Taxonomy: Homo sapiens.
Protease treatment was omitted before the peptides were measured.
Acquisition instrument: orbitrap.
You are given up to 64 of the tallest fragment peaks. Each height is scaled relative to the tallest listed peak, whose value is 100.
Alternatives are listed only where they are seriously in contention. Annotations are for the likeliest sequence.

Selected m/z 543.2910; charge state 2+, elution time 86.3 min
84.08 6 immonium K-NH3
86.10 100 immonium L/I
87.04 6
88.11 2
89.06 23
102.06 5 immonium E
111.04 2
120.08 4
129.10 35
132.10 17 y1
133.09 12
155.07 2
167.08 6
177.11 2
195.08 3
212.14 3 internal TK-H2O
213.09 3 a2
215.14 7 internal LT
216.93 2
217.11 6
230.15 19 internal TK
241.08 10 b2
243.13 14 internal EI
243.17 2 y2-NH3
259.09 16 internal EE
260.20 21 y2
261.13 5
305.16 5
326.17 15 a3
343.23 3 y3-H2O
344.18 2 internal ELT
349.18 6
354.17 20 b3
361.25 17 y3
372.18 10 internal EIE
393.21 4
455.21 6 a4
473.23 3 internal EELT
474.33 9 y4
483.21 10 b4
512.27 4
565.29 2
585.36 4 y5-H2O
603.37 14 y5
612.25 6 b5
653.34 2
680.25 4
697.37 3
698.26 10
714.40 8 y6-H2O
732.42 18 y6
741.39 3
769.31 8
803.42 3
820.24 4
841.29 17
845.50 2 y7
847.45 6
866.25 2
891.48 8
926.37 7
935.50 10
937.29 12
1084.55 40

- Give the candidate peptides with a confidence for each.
  [Gln->pyro-Glu]-QEIEELTKI
Estimated probability: 99%

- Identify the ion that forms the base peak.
  m/z 86.10 corresponds to immonium L/I, i.e. the immonium ion of leucine or isoleucine.